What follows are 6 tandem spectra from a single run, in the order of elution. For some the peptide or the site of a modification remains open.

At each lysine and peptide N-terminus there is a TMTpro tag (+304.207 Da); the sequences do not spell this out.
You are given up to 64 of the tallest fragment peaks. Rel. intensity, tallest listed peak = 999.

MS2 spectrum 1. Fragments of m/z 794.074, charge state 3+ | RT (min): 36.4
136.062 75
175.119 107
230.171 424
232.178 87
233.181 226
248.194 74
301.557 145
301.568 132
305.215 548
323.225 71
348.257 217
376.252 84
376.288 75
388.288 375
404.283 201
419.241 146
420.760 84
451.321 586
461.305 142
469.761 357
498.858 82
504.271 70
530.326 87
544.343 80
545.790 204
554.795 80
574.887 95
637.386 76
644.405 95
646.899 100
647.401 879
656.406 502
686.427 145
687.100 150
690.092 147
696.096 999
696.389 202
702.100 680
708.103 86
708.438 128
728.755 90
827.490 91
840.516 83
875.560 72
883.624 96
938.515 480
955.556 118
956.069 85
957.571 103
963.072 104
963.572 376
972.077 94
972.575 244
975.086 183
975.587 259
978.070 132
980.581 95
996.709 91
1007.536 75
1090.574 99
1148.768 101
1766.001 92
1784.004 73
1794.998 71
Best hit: VGS(+79.97)RHDS(+79.97)T(+79.97)LKK
How sure: near certain
Theoretical neutral mass: 2379.1936 Da
Peak labels: y1 = 451.321, y2 = 883.624, y3 = 996.709, y3^2+ = 498.858, b1 = 404.283, b2 = 461.305, b3-H3PO4 = 530.326, b4-H3PO4 = 686.427, b6-H3PO4 = 938.515, b6-H3PO4^2+ = 469.761, a1 = 376.288, tag ion = 305.215

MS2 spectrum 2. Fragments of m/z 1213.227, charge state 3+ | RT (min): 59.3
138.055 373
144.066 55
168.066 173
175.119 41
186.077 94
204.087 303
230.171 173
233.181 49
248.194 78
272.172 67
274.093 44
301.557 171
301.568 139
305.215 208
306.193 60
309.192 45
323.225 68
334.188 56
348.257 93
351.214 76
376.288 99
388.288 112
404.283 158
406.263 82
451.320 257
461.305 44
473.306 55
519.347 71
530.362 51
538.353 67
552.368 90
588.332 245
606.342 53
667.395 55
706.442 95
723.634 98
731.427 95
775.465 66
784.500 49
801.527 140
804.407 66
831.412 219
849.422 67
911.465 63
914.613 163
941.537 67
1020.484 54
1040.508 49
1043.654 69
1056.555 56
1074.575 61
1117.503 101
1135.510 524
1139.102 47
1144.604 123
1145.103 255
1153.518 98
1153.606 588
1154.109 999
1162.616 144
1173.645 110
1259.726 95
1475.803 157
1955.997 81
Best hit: VSDS(+79.97)ESEDPPRPQAS(+79.97)DSESEELPKPR at M+1
How sure: toss-up
Alternatives: VSDSES(+79.97)EDPPRPQAS(+79.97)DSESEELPKPR at M+1 - long shot; VS(+79.97)DSESEDPPRPQAS(+79.97)DSESEELPKPR at M+1 - long shot
The fragments leave the site open.
Peak labels for the leading candidate: y1 = 175.119, y2 = 272.172, y4 = 801.527, y5 = 914.613, y6 = 1043.654, y8 = 1259.726, y10 = 1475.803, b1 = 404.283, b3 = 606.342, y4-NH3 = 784.500, y15-H3PO4 = 1955.997, y16-H3PO4^2+ = 1056.555, y18-H3PO4^2+ = 1153.606, b2-H2O = 473.306, b3-H2O = 588.332, b5-H3PO4 = 804.407, b7-H3PO4 = 1020.484, b8-H3PO4 = 1135.510, a1 = 376.288, PPR internal = 351.214, tag ion = 305.215, y18-H3PO4^2+ 13C = 1154.109

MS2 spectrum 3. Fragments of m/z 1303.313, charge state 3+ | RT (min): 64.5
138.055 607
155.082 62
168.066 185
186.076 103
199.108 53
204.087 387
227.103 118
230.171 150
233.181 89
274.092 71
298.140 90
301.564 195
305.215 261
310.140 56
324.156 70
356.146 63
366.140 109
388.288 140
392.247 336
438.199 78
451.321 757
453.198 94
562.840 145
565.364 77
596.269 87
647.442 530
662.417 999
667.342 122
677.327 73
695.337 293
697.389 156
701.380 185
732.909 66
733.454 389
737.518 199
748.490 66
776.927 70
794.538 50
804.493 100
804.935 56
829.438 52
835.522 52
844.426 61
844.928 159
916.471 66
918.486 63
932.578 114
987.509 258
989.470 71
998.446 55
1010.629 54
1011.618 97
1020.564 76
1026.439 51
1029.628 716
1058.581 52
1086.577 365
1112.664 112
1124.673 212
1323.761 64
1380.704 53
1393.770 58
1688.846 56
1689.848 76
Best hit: KGS(+79.97)FNPGDASGPEAAGSPPEEGGTSEAAPNK at M+2
How sure: near certain
Theoretical neutral mass: 3904.8938 Da
Peak labels: y1 = 451.321, y2 = 565.364, y3 = 662.417, y4 = 733.454, y5 = 804.493, y7 = 1020.564, y14^2+ = 844.426, b1 = 737.518, b2 = 794.538, b4-H3PO4 = 1010.629, b5-H3PO4 = 1124.673, b5-H3PO4^2+ = 562.840, b8-H3PO4 = 1393.770, b8-H3PO4^2+ = 697.389, b9-H3PO4^2+ = 732.909, b11-H2O = 1688.846, b11-H3PO4^2+ = 804.935, PEA internal = 298.140, PPE internal = 324.156, PEE internal = 356.146, PPEE internal = 453.198, tag ion = 305.215, y14^2+ 13C = 844.928, b11-H2O 13C = 1689.848

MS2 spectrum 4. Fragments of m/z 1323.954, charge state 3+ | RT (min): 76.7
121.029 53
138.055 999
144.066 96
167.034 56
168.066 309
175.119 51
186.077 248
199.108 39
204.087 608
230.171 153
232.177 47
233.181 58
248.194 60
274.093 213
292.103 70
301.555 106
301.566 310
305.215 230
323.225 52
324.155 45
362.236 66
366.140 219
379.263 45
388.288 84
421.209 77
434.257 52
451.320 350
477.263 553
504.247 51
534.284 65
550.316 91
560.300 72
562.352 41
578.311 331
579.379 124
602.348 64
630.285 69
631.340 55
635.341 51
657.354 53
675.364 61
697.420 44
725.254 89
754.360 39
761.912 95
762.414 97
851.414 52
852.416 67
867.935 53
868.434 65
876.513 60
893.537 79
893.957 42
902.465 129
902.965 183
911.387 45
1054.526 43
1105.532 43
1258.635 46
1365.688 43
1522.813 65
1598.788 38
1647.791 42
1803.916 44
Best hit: GDTPPPET(+79.97)ITDTNLETPS(+79.97)DTERQDQSVQK at M+2
How sure: toss-up
Alternatives: GDTPPPETIT(+79.97)DTNLETPS(+79.97)DTERQDQSVQK at M+2 - long shot; GDTPPPETITDTNLET(+79.97)PS(+79.97)DTERQDQSVQK at M+2 - long shot
The fragments leave the site open.
Peak labels for the leading candidate: y1 = 451.320, y2 = 579.379, y5 = 893.537, y10 = 1522.813, y10^2+ = 761.912, b1 = 362.236, b2 = 477.263, b3 = 578.311, b4 = 675.364, y2-NH3 = 562.352, y5-NH3 = 876.513, y13-H3PO4 = 1803.916, y13-H3PO4^2+ = 902.465, b3-H2O = 560.300, b4-H2O = 657.354, a3 = 550.316, PPE internal = 324.155, PPPE internal = 421.209, tag ion = 305.215, y10^2+ 13C = 762.414, y13-H3PO4^2+ 13C = 902.965

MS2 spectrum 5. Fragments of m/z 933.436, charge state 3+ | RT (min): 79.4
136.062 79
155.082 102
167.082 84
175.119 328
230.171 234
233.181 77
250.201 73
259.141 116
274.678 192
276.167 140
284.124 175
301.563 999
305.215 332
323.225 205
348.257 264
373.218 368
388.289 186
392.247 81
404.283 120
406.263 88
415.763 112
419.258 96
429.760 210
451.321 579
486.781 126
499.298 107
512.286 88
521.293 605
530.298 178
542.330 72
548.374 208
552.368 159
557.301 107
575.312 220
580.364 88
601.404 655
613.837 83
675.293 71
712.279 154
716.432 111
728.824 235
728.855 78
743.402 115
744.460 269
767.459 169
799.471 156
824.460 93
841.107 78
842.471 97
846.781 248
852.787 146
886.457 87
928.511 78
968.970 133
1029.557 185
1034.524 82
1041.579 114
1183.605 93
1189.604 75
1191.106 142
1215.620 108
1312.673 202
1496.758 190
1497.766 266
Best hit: SRQS(+79.97)LNSPSPGET(+79.97)EM(+15.99)DLLVTR at M+1
How sure: toss-up
Alternatives: SRQS(+79.97)LNSPS(+79.97)PGETEM(+15.99)DLLVTR at M+1 - long shot
The fragments leave the site open.
Peak labels for the leading candidate: y1 = 175.119, y2 = 276.167, y5 = 601.404, y6 = 716.432, y12^2+ = 728.824, b1 = 392.247, b2^2+ = 274.678, y2-NH3 = 259.141, y7-CH4SO = 799.471, y8-CH4SO = 928.511, b4-H3PO4^2+ = 373.218, b5-H3PO4^2+ = 429.760, b6-H3PO4^2+ = 486.781, b7-H3PO4^2+ = 530.298, PGE internal = 284.124, tag ion = 305.215

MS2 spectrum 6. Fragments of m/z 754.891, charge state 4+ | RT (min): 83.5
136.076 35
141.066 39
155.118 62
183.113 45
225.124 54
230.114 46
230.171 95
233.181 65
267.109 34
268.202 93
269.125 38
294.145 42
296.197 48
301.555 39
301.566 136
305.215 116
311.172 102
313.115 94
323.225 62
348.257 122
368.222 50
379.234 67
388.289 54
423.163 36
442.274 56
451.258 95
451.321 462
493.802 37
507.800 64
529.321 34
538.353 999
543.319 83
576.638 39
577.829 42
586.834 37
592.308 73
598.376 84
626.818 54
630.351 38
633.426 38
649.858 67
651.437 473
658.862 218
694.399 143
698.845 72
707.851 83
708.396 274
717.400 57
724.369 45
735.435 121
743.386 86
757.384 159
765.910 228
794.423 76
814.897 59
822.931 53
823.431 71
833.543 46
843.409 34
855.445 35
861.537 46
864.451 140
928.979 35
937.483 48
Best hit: HRHPSLAS(+79.97)SGVN(+0.98)GGTQLS(+79.97)ILSK at M+1
How sure: very likely
Theoretical neutral mass: 3014.5237 Da
Peak labels: y1 = 451.321, y2 = 538.353, y3 = 651.437, y7^2+ = 586.834, b1 = 442.274, b2 = 598.376, b3 = 735.435, b3^2+ = 368.222, b10^2+ = 707.851, b11^2+ = 757.384, b12^2+ = 814.897, b13^2+ = 843.409, y3-H2O = 633.426, y5-H3PO4 = 833.543, y7-H2O^2+ = 577.829, y11-NH3^2+ = 743.386, y14-H2O^2+ = 864.451, b5-H2O^2+ = 451.258, b6-H2O^2+ = 507.800, b7-H2O^2+ = 543.319, b8-H2O^2+ = 626.818, b9-H3PO4^2+ = 630.351, b10-H3PO4^2+ = 658.862, b10-H2O^2+ = 698.845, b11-H3PO4^2+ = 708.396, b12-H3PO4^2+ = 765.910, b13-H3PO4^2+ = 794.423, b14-H3PO4^2+ = 822.931, b16-H3PO4^2+ = 937.483, TQ internal = 230.114, tag ion = 305.215, b14-H3PO4^2+ 13C = 823.431

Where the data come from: The sample comes from Mus musculus. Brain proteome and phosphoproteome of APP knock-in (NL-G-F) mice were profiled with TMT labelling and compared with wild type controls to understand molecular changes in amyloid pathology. Peptides were produced with trypsin as the protease. Measured on Q Exactive HF (HCD).